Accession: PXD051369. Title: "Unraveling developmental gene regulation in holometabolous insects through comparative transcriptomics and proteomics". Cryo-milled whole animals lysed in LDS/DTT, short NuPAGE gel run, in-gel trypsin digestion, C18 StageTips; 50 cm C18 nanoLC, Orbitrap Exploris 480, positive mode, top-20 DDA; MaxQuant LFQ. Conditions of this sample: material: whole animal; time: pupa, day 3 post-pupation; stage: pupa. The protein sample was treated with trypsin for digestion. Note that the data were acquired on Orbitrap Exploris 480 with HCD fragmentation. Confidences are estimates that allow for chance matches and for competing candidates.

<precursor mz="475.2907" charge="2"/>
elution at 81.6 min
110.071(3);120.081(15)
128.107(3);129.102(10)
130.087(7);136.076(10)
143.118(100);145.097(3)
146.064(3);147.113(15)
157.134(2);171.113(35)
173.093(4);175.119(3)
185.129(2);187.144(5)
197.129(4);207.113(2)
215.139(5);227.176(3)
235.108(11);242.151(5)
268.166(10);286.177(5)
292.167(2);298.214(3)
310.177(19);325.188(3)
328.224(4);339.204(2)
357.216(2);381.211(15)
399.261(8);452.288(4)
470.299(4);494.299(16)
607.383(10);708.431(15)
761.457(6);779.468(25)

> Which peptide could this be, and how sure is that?
#1 GLATILAYK (near certain)

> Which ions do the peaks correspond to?
129.102 = y1-H2O | 130.087 = y1-NH3 | 136.076 = Y immonium | 143.118 = a2 | 145.097 = internal-AT-CO | 147.113 = y1 | 157.134 = internal-LA-CO | 171.113 = b2 | 173.093 = internal-AT | 185.129 = internal-LA | 187.144 = internal-TI-CO | 197.129 = internal-TI-H2O | 207.113 = internal-AY-CO | 215.139 = internal-TI | 227.176 = internal-IL | 235.108 = internal-AY | 242.151 = b3 | 268.166 = internal-LAT-H2O | 286.177 = internal-LAT | 292.167 = y2-H2O | 298.214 = internal-ILA | 310.177 = y2 | 325.188 = b4-H2O | 328.224 = internal-TIL | 381.211 = y3 | 399.261 = internal-LATI | 494.299 = y4 | 607.383 = y5 | 708.431 = y6 | 761.457 = y7-H2O | 779.468 = y7

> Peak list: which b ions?
b2 and b3.